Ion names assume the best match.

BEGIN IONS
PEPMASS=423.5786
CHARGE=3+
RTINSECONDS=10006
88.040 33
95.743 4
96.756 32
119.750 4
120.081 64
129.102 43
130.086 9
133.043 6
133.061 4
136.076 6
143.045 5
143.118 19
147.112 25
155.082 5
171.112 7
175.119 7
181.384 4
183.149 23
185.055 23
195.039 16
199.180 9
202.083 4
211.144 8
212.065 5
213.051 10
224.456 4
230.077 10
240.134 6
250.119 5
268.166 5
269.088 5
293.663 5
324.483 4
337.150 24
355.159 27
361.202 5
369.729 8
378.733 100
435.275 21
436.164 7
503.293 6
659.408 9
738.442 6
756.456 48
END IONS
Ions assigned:
- 147.112: y1
- 659.408: y6
- 756.456: y7
- 378.733: y7^2
- 435.275: y8^2
- 230.077: b2
- 129.102: y1-18
- 130.086: y1-17
- 738.442: y7-18
- 369.729: y7-18^2
- 212.065: b2-18
- 213.051: b2-17
- 269.088: b3-18
- 88.040: a1
- 202.083: a2
- 143.118: internal GI-28
- 155.082: internal PG
- 171.112: internal GI
- 183.149: internal IP-28
- 211.144: internal IP
- 268.166: internal IPG
Call: DNGIIPGIKVDK (prob. 99%)
Mods: none
Molecular formula: C56H97N15O18
Error: +0.3 ppm
Matched intensity: 59%
Cleavages seen: 5 of 11
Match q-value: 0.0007
Residues the ladder does not order: D1-N2, G3-I4, G7-D11

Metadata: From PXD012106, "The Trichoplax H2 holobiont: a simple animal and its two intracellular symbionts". Species of origin: Trichoplax sp. H2. Experimental condition: material: whole animals. The peptides result from digestion with trypsin. How were the spectra acquired? On Q Exactive, using HCD.